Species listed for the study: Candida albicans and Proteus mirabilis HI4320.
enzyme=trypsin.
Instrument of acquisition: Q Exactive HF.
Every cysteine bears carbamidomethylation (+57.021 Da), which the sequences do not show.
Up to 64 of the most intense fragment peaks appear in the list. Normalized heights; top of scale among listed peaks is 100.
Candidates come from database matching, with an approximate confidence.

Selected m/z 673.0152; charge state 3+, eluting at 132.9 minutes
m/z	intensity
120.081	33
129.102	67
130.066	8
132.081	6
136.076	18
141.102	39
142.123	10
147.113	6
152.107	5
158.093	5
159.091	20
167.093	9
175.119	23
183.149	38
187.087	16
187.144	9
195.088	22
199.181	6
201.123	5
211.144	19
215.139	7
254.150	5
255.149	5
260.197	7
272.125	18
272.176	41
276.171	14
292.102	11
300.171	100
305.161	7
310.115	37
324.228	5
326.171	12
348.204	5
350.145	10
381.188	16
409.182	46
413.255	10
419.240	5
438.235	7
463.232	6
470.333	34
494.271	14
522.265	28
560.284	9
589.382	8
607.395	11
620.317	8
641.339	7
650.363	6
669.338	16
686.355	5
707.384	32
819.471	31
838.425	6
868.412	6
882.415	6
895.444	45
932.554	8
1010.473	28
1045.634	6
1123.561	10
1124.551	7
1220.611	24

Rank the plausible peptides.
#1 HGDVIFKPLDGMGGASIFR	high, 99%

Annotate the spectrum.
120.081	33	imm. F
129.102	67	?
130.066	8	?
132.081	6	?
136.076	18	?
141.102	39	?
142.123	10	?
147.113	6	?
152.107	5	?
158.093	5	y1-17
159.091	20	?
167.093	9	a2
175.119	23	y1
183.149	38	?
187.087	16	?
187.144	9	?
195.088	22	b2
199.181	6	?
201.123	5	?
211.144	19	?
215.139	7	?
254.150	5	?
255.149	5	?
260.197	7	?
272.125	18	internal-GDV
272.176	41	?
276.171	14	?
292.102	11	b3-18
300.171	100	?
305.161	7	y2-17
310.115	37	b3
324.228	5	?
326.171	12	internal-PLD
348.204	5	?
350.145	10	?
381.188	16	a4
409.182	46	b4
413.255	10	?
419.240	5	?
438.235	7	?
463.232	6	?
470.333	34	?
494.271	14	a5
522.265	28	b5
560.284	9	?
589.382	8	?
607.395	11	?
620.317	8	?
641.339	7	a6
650.363	6	y6
669.338	16	b6
686.355	5	?
707.384	32	y7
819.471	31	?
838.425	6	y8
868.412	6	?
882.415	6	?
895.444	45	y9
932.554	8	?
1010.473	28	y10
1045.634	6	?
1123.561	10	y11
1124.551	7	?
1220.611	24	y12
Another precursor seems to contribute: LWIIPDHPLLK, 2+, precursor 672.90. Ions: y1 at 147.113; y2 at 260.197; b2 at 300.171; b3 at 413.255; y4 at 470.333; y5 at 607.395; y7 at 819.471; y8 at 932.554